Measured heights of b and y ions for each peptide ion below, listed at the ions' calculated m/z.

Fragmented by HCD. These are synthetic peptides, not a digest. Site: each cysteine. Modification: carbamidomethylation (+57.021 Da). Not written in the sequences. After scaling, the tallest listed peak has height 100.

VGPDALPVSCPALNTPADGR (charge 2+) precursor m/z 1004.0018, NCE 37
```text
> m/z = 175.119; i = 5; id = y1
> m/z = 232.140; i = 82; id = y2
> m/z = 254.150; i = 2; id = b3
> m/z = 347.167; i = 4; id = y3
> m/z = 369.177; i = 6; id = b4
> m/z = 440.214; i = 20; id = b5
> m/z = 506.265; i = 2; id = y10 2+
> m/z = 515.257; i = 28; id = y5
> m/z = 553.298; i = 8; id = b6
> m/z = 616.305; i = 10; id = y6
> m/z = 650.351; i = 2; id = b7
> m/z = 727.856; i = 1; id = y14 2+
> m/z = 730.348; i = 11; id = y7
> m/z = 843.432; i = 6; id = y8
> m/z = 914.469; i = 4; id = y9
> m/z = 1011.522; i = 36; id = y10
> m/z = 1171.552; i = 10; id = y11
> m/z = 1258.584; i = 21; id = y12
> m/z = 1357.653; i = 5; id = y13
> m/z = 1454.706; i = 100; id = y14
> m/z = 1567.790; i = 6; id = y15
> m/z = 1638.827; i = 2; id = y16
```

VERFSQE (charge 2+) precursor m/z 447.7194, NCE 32
```text
> m/z = 148.060; i = 88; id = y1
> m/z = 229.118; i = 39; id = b2
> m/z = 385.219; i = 53; id = b3
> m/z = 532.288; i = 37; id = b4
> m/z = 619.320; i = 100; id = b5
> m/z = 666.321; i = 58; id = y5
> m/z = 747.378; i = 72; id = b6
> m/z = 795.363; i = 75; id = y6
```

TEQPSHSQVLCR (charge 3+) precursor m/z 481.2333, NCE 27
```text
> m/z = 175.119; i = 3; id = y1
> m/z = 231.098; i = 32; id = b2
> m/z = 335.150; i = 5; id = y2
> m/z = 359.156; i = 5; id = b3
> m/z = 448.234; i = 12; id = y3
> m/z = 450.229; i = 16; id = y7 2+
> m/z = 493.745; i = 11; id = y8 2+
> m/z = 542.272; i = 100; id = y9 2+
> m/z = 547.302; i = 9; id = y4
> m/z = 606.301; i = 12; id = y10 2+
> m/z = 670.822; i = 8; id = y11 2+
> m/z = 675.361; i = 5; id = y5
> m/z = 762.393; i = 14; id = y6
> m/z = 899.452; i = 1; id = y7
> m/z = 986.484; i = 4; id = y8
> m/z = 1083.536; i = 1; id = y9
```